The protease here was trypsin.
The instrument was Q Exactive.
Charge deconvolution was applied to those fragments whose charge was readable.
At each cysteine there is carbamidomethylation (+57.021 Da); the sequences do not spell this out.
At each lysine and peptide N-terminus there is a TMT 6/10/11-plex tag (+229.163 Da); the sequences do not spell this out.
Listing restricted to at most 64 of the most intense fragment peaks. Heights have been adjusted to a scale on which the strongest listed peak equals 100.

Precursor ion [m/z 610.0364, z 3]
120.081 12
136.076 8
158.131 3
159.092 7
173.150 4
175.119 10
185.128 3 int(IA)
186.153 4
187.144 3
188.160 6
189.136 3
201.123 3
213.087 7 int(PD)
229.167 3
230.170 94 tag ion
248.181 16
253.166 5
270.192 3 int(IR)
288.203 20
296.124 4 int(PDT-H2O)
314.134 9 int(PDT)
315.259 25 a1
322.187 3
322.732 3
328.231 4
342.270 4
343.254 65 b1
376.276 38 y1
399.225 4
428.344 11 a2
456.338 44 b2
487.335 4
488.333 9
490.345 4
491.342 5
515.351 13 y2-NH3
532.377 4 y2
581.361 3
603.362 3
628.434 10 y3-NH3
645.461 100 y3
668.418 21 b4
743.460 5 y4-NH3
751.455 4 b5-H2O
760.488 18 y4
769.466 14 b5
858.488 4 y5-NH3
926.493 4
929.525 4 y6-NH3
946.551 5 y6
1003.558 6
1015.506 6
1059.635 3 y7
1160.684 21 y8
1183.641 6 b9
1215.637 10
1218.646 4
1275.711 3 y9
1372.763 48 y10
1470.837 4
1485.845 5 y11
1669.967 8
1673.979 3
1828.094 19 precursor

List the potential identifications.
LIPDTIADDIRK
Reliability: 99%